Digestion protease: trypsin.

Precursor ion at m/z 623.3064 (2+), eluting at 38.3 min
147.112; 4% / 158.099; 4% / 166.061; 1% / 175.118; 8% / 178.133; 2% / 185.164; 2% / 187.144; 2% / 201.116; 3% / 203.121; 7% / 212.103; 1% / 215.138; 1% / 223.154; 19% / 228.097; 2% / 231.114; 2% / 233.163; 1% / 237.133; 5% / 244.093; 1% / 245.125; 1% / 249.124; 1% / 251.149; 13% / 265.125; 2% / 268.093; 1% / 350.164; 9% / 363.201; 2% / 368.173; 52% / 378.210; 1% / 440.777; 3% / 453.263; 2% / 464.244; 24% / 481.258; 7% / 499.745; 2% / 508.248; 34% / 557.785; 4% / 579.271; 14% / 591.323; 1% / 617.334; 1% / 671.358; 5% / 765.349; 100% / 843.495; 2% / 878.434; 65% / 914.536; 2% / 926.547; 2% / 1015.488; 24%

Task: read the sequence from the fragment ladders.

From precursor m/z 623.3064 and charge 2+, the neutral mass comes to 1244.598 Da.

With water plus a proton (19.018) as the starting point, the y ladder from the C-terminus reads:
y1 175.118: +156.100 = R
y3 363.201: +188.083 = a gap that may be S + T (this step gives no order)
y4 464.244: +101.043 = T
y5 579.271: +115.027 = D
y6 765.349: +186.078 = W
y7 878.434: +113.085 = L/I
y8 1015.488: +137.054 = H
From the last y ion to the intact peptide (MH+): 230.12 = a gap that may be M + V (this step gives no order)

With a proton (1.007) as the starting point, the b ladder from the N-terminus reads:
b2 231.114: +230.107 = a gap that may be E + T, or M + V (this step gives no order)
b3 368.173: +137.059 = H
b4 481.258: +113.085 = L/I

So far the sequence reads [230.107 Da]HLWDT[188.083 Da]R, with masses in place of the unread parts. L stands for leucine or isoleucine, which have the same mass.

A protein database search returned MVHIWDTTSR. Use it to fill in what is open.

The gap of 230.107 is MV, calculated 230.109.
The gap of 188.083 is TS, calculated 188.080.
Calculated mass 1244.597 Da; observed 1244.598 Da.

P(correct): 99%
Peaks accounted for: 765.349 is y6, 878.434 is y7, 368.173 is b3, 508.248 is y8^2, 1015.488 is y8, 464.244 is y4, 223.154 is HI-28 internal, 579.271 is y5, 251.149 is HI internal, 350.164 is b3-18, 175.118 is y1, 203.121 is a2, 481.258 is b4, 237.133 is VH internal, 557.785 is y9^2, 453.263 is a4, 231.114 is b2, 363.201 is y3, 245.125 is y2-17